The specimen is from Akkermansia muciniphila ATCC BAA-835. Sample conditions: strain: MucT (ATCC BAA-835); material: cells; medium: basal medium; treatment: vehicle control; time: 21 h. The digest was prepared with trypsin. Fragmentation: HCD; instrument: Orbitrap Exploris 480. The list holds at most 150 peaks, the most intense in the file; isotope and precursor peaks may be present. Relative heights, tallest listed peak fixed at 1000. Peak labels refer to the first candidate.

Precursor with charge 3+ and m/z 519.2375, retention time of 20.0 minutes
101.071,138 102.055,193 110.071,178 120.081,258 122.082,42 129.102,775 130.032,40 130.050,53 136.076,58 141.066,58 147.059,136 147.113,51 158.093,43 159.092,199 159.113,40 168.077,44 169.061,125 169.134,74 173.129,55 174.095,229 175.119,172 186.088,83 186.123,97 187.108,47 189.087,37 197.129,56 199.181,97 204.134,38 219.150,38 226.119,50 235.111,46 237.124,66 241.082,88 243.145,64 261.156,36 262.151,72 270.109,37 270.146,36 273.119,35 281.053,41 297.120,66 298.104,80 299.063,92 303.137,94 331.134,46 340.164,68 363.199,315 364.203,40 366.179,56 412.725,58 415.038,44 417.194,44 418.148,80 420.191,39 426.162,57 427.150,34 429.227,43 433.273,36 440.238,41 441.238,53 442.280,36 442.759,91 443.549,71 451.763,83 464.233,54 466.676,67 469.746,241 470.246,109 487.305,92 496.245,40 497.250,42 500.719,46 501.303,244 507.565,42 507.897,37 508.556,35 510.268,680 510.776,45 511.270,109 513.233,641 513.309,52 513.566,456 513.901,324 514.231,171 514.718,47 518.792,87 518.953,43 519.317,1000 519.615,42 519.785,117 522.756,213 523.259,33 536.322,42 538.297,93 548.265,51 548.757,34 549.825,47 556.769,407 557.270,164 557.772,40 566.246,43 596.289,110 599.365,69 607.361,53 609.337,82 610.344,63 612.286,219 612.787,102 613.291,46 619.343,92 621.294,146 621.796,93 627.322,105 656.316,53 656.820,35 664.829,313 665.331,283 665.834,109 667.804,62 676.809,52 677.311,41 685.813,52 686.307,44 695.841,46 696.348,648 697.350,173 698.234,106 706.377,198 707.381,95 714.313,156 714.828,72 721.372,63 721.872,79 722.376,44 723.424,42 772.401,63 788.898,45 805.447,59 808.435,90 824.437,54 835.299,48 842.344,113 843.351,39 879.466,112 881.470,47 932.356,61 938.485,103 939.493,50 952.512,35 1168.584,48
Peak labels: y1 +R = 175.119, y2 +S = 262.151, y3 +T = 363.199, y4 +F = 510.268, y5 +W = 696.348, y6 +K = 824.437, y6++ = 412.725, y7 +G = 881.470, y7++ = 441.238, y8 +G = 938.485, y8++ = 469.746, y9++ +C(+71.04) = 556.769, y10++ +E = 621.294, y11++ +E = 685.813, b2 +QG = 186.088, y5-NH3++ = 340.164, y10-H2O++ = 612.286, y11-H2O++ = 676.809, b2-H2O = 168.077, b2-NH3 = 169.061, b3-H2O = 297.120, b3-NH3 = 298.104, b4-H2O = 426.162, b4-NH3 = 427.150, b8-H2O = 842.344, b9-H2O++ = 514.718, a1 = 101.071, a2 = 158.093, p-H2O+++ = 513.233, GK internal = 186.123, TS internal = 189.087, GGK internal = 243.145, C(+71.04)GGK internal = 417.194, GGKW internal = 429.227, imm. E = 102.055, imm. F = 120.081, imm. W = 159.092, y3 isotope = 364.203, y8++ isotope = 470.246, y4 isotope = 511.270, p-H2O+++ isotope = 513.566, p-H2O+++ 2nd isotope = 513.901, p-H2O+++ 3rd isotope = 514.231, y9++ isotope = 557.270, y9++ 2nd isotope = 557.772, y10-H2O++ isotope = 612.787, y10-H2O++ 2nd isotope = 613.291, y10++ isotope = 621.796, y11-H2O++ isotope = 677.311, y5 isotope = 697.350, b8-H2O isotope = 843.351, y8 isotope = 939.493
Best candidate: QGEEC(+71.04)GGKWFTSR [0.90]
Modified residues: propionamide on C5; Molecular formula: C66H98N20O22S; Monoisotopic mass: 1554.6885 Da; Error: +1.4 ppm; Cleavages seen: 11 of 12; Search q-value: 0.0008; Taxon: Akkermansia muciniphila; Precursor neutral mass: 1554.691 Da; Order not fixed by the main ion series: Q1-G2